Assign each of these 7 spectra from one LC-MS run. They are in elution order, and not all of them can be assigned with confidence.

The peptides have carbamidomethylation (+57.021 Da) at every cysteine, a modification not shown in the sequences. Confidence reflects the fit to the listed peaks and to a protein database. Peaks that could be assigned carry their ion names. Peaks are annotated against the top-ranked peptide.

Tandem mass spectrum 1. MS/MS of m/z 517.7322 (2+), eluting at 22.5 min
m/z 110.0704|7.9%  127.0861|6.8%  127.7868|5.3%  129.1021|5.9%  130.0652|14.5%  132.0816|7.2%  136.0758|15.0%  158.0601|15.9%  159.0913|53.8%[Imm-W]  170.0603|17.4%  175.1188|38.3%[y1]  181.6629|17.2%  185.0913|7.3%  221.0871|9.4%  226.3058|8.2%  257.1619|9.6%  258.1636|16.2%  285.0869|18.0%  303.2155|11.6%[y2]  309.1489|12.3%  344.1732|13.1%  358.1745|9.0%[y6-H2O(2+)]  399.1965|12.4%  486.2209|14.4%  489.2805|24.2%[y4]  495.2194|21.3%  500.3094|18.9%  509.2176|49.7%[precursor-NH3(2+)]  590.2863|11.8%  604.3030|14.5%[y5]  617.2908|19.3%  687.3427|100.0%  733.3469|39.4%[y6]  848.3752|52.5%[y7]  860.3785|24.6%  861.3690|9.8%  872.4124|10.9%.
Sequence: WDEDGEKR
ID confidence: confident, 99%
Close rivals: none
Precursor mass error: +3.2 ppm
Explained intensity: 39%
Bonds covered: 6 of 7

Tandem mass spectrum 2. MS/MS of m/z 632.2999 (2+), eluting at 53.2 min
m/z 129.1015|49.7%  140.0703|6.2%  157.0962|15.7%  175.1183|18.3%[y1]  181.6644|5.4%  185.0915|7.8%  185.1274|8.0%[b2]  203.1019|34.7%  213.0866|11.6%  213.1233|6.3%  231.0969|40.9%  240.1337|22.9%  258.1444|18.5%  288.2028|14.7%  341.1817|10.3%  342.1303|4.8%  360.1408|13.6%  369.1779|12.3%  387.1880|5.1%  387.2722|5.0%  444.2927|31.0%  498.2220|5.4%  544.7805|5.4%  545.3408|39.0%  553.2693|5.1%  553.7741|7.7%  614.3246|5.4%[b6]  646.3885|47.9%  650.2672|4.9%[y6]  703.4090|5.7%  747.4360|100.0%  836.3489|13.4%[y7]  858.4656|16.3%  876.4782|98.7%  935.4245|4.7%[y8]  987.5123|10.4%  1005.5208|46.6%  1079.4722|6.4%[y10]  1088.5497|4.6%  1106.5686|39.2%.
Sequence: LAGSVWNSGGCR
ID confidence: probable, 90%
Close rivals: none
Precursor mass error: +2.1 ppm
Explained intensity: 8%
Bonds covered: 5 of 11
Probably mixed in: GVTEETTTGVLR [z=2] - 157.0962 -> b2 | 258.1444 -> b3 | 288.2028 -> y2 | 387.1880 -> b4 | 387.2722 -> y3 | 444.2927 -> y4 | 545.3408 -> y5 | 646.3885 -> y6 | 747.4360 -> y7 | 876.4782 -> y8 | 1005.5208 -> y9 | 1088.5497 -> b11 | 1106.5686 -> y10

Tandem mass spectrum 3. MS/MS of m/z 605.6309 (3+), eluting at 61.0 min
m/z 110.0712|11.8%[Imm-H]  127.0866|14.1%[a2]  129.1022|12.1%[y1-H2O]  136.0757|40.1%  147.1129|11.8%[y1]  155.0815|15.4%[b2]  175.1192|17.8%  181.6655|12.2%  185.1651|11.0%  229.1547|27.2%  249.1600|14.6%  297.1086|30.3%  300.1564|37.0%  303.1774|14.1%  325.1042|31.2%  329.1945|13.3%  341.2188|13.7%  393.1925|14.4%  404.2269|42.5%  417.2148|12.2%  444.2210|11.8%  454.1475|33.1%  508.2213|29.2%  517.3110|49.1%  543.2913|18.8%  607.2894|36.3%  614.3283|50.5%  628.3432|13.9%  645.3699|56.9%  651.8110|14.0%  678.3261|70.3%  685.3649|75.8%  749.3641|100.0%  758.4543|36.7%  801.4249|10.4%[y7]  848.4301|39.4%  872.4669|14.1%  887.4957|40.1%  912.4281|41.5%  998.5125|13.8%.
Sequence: GPLM(+15.99)VHDTFDHTSTLK
ID confidence: possible, 60%
Close rivals: something unlisted, possible, 40%
Probably mixed in: ADLYAAVDAM(+15.99)R [z=2] - 175.1192 -> y1 | 300.1564 -> b3 | 393.1925 -> y3 | 508.2213 -> y4 | 607.2894 -> y5 | 678.3261 -> y6 | 749.3641 -> y7 | 912.4281 -> y8

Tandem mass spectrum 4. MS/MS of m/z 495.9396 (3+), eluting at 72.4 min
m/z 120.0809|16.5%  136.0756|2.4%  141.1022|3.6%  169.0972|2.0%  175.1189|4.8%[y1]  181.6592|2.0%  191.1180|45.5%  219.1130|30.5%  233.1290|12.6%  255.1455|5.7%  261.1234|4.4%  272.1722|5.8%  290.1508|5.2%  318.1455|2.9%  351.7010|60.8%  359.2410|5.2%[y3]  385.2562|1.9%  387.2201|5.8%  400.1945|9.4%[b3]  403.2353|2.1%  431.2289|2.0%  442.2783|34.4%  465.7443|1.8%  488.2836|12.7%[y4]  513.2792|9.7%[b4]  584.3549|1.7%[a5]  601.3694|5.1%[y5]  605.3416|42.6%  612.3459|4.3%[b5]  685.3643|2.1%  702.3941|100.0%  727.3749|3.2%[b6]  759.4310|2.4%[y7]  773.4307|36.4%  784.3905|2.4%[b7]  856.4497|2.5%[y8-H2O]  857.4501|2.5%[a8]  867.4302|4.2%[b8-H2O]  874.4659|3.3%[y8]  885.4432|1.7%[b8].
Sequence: RNELVDGTIEAIR
ID confidence: probable, 90%
Close rivals: none
Precursor mass error: +1.5 ppm
Explained intensity: 15%
Bonds covered: 9 of 12
Probably mixed in: AFAPYGLPR [z=2] - 219.1130 -> b2 | 272.1722 -> y2 | 290.1508 -> b3 | 385.2562 -> y3 | 442.2783 -> y4 | 605.3416 -> y5 | 702.3941 -> y6 | 773.4307 -> y7

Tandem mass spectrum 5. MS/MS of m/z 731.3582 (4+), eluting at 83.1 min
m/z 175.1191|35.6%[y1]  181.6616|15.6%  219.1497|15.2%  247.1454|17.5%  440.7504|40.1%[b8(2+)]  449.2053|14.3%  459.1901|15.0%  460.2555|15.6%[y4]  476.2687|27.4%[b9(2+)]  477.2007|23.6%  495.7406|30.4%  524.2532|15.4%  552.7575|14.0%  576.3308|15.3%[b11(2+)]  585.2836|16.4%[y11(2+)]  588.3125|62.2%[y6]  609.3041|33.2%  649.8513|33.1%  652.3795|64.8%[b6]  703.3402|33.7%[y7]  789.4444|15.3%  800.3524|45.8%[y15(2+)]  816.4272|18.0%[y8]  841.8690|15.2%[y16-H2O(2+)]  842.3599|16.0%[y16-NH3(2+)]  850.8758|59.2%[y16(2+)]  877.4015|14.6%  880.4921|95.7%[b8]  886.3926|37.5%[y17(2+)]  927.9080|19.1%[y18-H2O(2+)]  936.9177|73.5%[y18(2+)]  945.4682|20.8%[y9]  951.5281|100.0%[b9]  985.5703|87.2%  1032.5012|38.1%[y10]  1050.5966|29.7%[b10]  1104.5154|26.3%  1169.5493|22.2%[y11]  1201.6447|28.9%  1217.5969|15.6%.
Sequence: IRVPADLDAVTATGEEDHSEIDGAAVDR
ID confidence: confident, 99%
Close rivals: none
Precursor mass error: +1.2 ppm
Explained intensity: 68%
Bonds covered: 15 of 27

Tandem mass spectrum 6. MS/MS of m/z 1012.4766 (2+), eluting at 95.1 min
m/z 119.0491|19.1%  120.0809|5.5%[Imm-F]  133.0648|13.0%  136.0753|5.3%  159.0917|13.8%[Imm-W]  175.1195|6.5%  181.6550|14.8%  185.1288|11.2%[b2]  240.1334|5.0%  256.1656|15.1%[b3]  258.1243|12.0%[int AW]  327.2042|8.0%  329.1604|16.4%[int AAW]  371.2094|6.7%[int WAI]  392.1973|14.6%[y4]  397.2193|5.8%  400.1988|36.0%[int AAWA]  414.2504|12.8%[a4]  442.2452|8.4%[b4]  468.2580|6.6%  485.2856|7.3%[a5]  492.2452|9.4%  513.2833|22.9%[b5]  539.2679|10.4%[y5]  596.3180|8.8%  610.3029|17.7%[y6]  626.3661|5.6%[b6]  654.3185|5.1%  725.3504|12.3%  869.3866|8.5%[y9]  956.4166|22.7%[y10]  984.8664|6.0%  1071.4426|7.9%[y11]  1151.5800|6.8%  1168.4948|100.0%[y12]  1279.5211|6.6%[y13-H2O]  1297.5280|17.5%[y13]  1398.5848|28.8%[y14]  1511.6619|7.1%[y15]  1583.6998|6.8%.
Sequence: IAAWAITEPDSGSDAFGGMK
ID confidence: confident, 99%
Close rivals: none
Precursor mass error: +1.5 ppm
Explained intensity: 75%
Bonds covered: 13 of 19

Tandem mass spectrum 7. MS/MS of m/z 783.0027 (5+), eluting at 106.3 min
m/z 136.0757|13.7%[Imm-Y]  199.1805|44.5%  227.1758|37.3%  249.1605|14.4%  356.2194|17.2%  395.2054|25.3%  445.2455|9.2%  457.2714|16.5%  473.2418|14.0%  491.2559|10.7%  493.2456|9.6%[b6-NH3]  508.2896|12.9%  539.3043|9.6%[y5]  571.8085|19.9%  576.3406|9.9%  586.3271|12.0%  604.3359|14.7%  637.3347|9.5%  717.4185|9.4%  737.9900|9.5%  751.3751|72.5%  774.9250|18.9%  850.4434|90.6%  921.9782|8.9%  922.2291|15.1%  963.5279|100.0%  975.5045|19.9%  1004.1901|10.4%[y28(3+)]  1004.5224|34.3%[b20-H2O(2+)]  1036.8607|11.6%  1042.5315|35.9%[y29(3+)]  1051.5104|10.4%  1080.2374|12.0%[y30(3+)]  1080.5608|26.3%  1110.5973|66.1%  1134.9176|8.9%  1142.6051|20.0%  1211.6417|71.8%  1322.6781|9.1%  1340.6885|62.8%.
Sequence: GGNPLAYLDSGATSQRPLQVLDAEREFLTASNGAVHR
ID confidence: possible, 60%
Close rivals: something unlisted, possible, 40%
Probably mixed in: LLETFLVNELGYR [z=2] - 227.1758 -> b2 | 356.2194 -> b3 | 395.2054 -> y3 | 508.2896 -> y4 | 604.3359 -> b5 | 637.3347 -> y5 | 717.4185 -> b6 | 751.3751 -> y6 | 850.4434 -> y7 | 963.5279 -> y8 | 1110.5973 -> y9 | 1211.6417 -> y10 | 1340.6885 -> y11

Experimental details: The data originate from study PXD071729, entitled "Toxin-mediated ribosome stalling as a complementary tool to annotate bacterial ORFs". Origin (species): Mycobacterium tuberculosis H37Rv. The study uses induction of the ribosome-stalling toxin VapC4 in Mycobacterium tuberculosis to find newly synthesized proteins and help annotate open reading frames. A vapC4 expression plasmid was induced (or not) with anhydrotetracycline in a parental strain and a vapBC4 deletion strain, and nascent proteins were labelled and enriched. Peptides were generated by digestion with trypsin. The instrument in this experiment was Orbitrap Eclipse.